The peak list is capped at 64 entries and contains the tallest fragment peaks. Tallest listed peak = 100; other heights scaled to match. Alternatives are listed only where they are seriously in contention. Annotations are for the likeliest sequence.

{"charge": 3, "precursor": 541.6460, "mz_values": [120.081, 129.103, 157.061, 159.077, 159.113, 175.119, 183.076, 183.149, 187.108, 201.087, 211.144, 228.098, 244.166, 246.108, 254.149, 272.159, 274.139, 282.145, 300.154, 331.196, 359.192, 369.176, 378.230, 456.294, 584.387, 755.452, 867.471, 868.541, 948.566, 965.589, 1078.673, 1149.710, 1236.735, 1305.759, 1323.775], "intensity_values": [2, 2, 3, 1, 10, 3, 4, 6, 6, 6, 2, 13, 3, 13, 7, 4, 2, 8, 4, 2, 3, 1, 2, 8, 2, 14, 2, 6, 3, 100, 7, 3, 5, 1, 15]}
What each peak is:
- y1, 175.119
- y4, 456.294
- y5, 584.387
- y7, 755.452
- y7²⁺, 378.230
- y8, 868.541
- y9, 965.589
- y10, 1078.673
- y11, 1149.710
- y12, 1236.735
- y13, 1323.775
- b2, 201.087
- b3, 300.154
- y9-NH3, 948.566
- y13-H2O, 1305.759
- b2-H2O, 183.076
- b3-H2O, 282.145
- b4-H2O, 369.176
- a3, 272.159
- SA internal, 159.077
- SV-CO internal, 159.113
- LP-CO internal, 183.149
- SV internal, 187.108
- LP internal, 211.144
- SSA-H2O internal, 228.098
- SSA internal, 246.108
- SVS internal, 274.139
- SSAL internal, 359.192
Candidates, best first: {"[+42.0106]-ASVSSALPIGNKPALR": "near certain, 99%"}
PTMs: acetylation on the N-terminus
Elemental formula: C71H123N21O22
Theoretical neutral mass: 1621.9152 Da
Share of listed intensity explained: 93%
Backbone bonds with an ion: 11 of 15
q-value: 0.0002
Precursor neutral mass: 1621.916 Da

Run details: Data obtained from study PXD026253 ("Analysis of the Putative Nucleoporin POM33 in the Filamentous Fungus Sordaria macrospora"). Sampled organism(s): Sordaria macrospora. Experimental condition: material: mycelium; medium: biomalt maize medium (BMM), liquid; time: 3 days growth; extract: anti-TagRFP-T pulldown, in-gel tryptic digest. Digestion was done with trypsin. The instrument used was Q Exactive HF. Fragment m/z values are singly charged equivalents where a charge could be assigned, and as recorded otherwise.